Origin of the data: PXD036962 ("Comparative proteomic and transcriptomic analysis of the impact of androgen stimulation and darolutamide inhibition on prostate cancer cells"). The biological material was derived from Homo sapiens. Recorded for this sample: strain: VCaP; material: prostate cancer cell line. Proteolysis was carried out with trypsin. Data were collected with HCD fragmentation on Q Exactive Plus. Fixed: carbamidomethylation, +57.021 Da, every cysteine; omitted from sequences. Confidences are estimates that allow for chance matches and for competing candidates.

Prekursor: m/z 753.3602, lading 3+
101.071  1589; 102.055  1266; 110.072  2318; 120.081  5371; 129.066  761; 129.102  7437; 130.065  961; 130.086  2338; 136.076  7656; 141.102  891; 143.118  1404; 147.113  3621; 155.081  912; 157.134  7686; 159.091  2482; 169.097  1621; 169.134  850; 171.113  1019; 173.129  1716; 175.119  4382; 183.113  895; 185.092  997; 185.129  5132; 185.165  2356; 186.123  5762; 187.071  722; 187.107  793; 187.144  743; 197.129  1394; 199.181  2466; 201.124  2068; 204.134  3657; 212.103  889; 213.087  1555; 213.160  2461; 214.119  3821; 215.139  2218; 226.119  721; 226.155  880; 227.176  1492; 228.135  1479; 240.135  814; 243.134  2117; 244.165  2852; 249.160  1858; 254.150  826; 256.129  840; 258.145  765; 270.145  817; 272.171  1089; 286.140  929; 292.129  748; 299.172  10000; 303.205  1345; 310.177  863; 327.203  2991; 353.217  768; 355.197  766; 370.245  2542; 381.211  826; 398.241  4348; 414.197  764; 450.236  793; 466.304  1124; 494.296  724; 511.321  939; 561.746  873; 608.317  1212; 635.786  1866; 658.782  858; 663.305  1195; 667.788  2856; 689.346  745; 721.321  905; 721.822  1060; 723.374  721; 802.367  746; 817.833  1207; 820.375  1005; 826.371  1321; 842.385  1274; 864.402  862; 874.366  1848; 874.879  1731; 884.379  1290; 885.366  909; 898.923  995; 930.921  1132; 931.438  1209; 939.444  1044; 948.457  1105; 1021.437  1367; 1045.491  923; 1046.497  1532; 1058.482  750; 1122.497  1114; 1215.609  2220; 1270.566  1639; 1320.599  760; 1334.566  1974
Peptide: AINVLLEGNPDTHSW[Dioxidation]EM[Oxidation]VGK, probability 85%; none of these, probability 15%
Modified residues: dioxidation on W15 and oxidation on M17
Molecular formula: C97H152N26O34S
Error: -4.3 ppm
Share of listed intensity explained: 47%
Bond coverage: 13 of 19
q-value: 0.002
Protein: Ubiquitin-associated protein 2-like (UBAP2L, Q14157)
Residues: 82-101
Order not shown by the fragments: A1-I2, E7-N9, P10-D11, S14-E16
Ion assignments: {"E immonium": 102.055, "H immonium": 110.072, "y1-H2O": 129.102, "y1-NH3": 130.086, "y1": 147.113, "a2": 157.134, "W immonium": 159.091, "b2": 185.129, "y2-H2O": 186.123, "y2-NH3": 187.107, "y2": 204.134, "b3": 299.172, "y3": 303.205, "int. INV": 327.203, "a4": 370.245, "b4-NH3": 381.211, "b4": 398.241, "int. LEGN": 414.197, "y4": 450.236, "b5-NH3": 494.296, "b5": 511.321, "y9^2+": 561.746, "y11-CH4SO^2+": 635.786, "y11-H2O^2+": 658.782, "y11^2+": 667.788, "y14^2+": 817.833, "y7": 884.379, "y16-CH4SO^2+": 898.923, "y16^2+": 930.921, "y8": 1021.437, "y9-CH4SO": 1058.482, "y9": 1122.497, "y11-CH4SO": 1270.566, "y11": 1334.566}